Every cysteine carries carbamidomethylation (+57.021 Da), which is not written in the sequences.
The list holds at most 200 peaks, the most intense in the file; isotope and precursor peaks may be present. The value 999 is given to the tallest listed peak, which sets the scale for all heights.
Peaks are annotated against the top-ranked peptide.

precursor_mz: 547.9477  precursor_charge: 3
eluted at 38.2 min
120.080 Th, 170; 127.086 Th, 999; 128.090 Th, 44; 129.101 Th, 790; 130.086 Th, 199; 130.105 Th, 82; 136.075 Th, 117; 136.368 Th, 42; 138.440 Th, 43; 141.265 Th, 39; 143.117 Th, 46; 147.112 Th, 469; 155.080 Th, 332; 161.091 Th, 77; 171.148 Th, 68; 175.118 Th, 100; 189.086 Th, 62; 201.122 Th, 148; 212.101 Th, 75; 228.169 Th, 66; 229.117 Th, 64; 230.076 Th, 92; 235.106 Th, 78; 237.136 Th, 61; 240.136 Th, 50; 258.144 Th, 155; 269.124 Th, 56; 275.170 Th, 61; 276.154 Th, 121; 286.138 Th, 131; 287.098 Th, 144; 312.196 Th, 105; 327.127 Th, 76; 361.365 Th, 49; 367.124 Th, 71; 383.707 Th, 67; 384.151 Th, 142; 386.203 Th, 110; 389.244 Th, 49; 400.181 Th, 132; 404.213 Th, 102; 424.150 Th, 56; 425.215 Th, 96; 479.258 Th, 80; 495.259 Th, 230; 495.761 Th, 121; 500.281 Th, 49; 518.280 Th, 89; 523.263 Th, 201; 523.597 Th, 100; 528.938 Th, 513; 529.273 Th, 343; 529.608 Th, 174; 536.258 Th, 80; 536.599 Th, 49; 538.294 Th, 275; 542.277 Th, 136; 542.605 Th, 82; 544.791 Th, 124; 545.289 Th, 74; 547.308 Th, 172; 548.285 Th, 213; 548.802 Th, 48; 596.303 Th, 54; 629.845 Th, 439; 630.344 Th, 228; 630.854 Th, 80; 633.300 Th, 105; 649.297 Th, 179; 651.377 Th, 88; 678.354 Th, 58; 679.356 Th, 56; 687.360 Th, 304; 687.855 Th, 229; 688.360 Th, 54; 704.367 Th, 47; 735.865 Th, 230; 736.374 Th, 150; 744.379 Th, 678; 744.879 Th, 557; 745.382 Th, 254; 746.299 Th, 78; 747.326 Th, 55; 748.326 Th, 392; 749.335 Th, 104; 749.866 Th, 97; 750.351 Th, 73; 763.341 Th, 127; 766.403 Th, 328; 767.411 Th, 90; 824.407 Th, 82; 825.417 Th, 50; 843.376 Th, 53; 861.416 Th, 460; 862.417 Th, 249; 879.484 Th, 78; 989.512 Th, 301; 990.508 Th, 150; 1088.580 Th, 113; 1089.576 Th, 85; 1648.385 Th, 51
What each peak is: 147.112 y1, 276.154 y2, 389.244 y3, 518.280 y4, 633.300 y5, 748.326 y6, 861.416 y7, 989.512 y8, 495.259 y8^2+, 1088.580 y9, 544.791 y9^2+, 629.845 y11^2+, 687.360 y12^2+, 744.379 y13^2+, 528.938 y14^3+, 155.080 b2, 269.124 b3, 384.151 b4, 129.101 y1-H2O, 130.086 y1-NH3, 258.144 y2-H2O, 678.354 y12-H2O^2+, 735.865 y13-NH3^2+, 367.124 b4-NH3, 424.150 b5-NH3, 127.086 a2, 542.277 precursor-NH3^3+, 201.122 internal LD-CO, 212.101 internal PN, 228.169 internal VK, 229.117 internal LD, 230.076 internal ND, 286.138 internal DGL, 287.098 internal NDG, 327.127 internal PND, 400.181 internal NDGL, 596.303 internal PNDGLV, 128.090 a2 isotope, 130.105 y1-H2O isotope, 495.761 y8^2+ isotope, 529.273 y14^3+ isotope, 529.608 y14^3+ 2nd isotope, 545.289 y9^2+ isotope, 630.344 y11^2+ isotope, 736.374 y13-NH3^2+ isotope, 744.879 y13^2+ isotope, 745.382 y13^2+ 2nd isotope, 749.335 y6 isotope, 862.417 y7 isotope, 990.508 y8 isotope, 1089.576 y9 isotope
Best hit: GPNDGLVKLDDELEK
Estimated probability: 99%
Other contenders: none found
Molecular formula: C70H116N18O27; Monoisotopic mass: 1640.8257 Da; Error: -2.7 ppm; Bond coverage: 13 of 14; Neutral mass: 1640.821 Da; Order taken from the database: G5-L6

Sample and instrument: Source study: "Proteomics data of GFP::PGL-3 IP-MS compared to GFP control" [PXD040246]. The specimen is from Caenorhabditis elegans. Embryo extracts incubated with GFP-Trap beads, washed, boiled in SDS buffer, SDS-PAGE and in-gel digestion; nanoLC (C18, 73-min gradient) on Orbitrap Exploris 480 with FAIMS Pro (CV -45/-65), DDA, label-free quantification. Sample details: material: embryos; treatment: heat stress (26 °C); extract: GFP-Trap immunoprecipitation. Digest: trypsin. The spectra come from Orbitrap Exploris 480, and fragmentation was by HCD.